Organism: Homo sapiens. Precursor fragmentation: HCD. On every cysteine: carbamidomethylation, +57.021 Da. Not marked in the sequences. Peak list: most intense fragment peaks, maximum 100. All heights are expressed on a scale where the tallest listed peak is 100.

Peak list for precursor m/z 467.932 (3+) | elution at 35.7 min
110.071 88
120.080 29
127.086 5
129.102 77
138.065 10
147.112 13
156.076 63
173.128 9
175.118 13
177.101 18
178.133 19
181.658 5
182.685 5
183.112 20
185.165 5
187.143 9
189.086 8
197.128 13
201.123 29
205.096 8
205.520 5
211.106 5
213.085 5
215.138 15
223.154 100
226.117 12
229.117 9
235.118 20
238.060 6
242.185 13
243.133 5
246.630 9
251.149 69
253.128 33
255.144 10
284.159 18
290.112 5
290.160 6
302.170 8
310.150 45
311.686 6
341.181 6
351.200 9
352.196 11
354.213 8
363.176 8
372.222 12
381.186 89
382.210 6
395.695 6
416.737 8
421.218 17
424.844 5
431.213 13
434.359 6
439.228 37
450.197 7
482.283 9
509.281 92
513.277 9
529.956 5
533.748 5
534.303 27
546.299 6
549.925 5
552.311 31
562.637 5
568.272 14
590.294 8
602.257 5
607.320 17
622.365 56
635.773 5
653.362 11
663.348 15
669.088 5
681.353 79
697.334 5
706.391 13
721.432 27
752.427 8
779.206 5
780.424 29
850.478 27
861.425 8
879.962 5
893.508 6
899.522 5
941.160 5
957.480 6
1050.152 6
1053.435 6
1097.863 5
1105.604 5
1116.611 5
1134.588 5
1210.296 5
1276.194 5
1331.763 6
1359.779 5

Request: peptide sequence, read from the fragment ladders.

In neutral form, the 3+ precursor at m/z 467.932 has a mass of 1400.774 Da.

y series, read from the C-terminus, starting from water plus a proton (19.018):
y1 156.076: +137.058 = H
y2 253.128: +97.052 = P
y3 310.150: +57.022 = G
y4 381.186: +71.036 = A
y5 509.281: +128.095 = K
y6 622.365: +113.084 = L/I
y7 721.432: +99.067 = V
y8 850.478: +129.046 = E
From the last y ion to the whole peptide (MH+): 551.30 = a gap that this step does not resolve

b series, reading in from the N-terminus, initial value a proton (1.007):
b2 251.149: +250.142 = a gap that may be H + L/I (this step gives no order)
b3 352.196: +101.047 = T
b4 439.228: +87.032 = S
b5 552.311: +113.083 = L/I
b6 681.353: +129.042 = E
b7 780.424: +99.071 = V
b8 893.508: +113.084 = L/I

Sequence with mass gaps: (250.142 Da)TSLEVLKAGPH. L = Leu or Ile.

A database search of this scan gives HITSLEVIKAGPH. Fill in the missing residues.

250.142: HI, 250.143 by calculation
Whole peptide: calculated 1400.778 Da, measured 1400.774.

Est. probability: 0.99
Peak identities: immonium H at 110.07, y1-H2O at 138.07, y1 at 156.08, int. SL-CO at 173.13, int. SL-H2O at 183.11, int. IT-CO at 187.14, int. TS at 189.09, int. IT-H2O at 197.13, int. SL at 201.12, int. EV-H2O at 211.11, int. IT at 215.14, a2 at 223.15, int. AGP at 226.12, int. EV at 229.12, y2-H2O at 235.12, int. IK at 242.19, int. LE at 243.13, y5-NH3^2+ at 246.63, b2 at 251.15, y2 at 253.13, y5^2+ at 255.14, int. ITS-H2O at 284.16, int. ITS at 302.17, y3 at 310.15, y6^2+ at 311.69, b6^2+ at 341.18, b3 at 352.20, int. KAGP at 354.21, y4-H2O at 363.18, y4 at 381.19, y8-H2O^2+ at 416.74, b4-H2O at 421.22, int. TSLE at 431.21, b4 at 439.23, y9^2+ at 482.28, y5 at 509.28, b5-H2O at 534.30, b5 at 552.31, y6 at 622.37, a6 at 653.36, b6-H2O at 663.35, b6 at 681.35, y7 at 721.43, a7 at 752.43, b7 at 780.42, y8 at 850.48, b8 at 893.51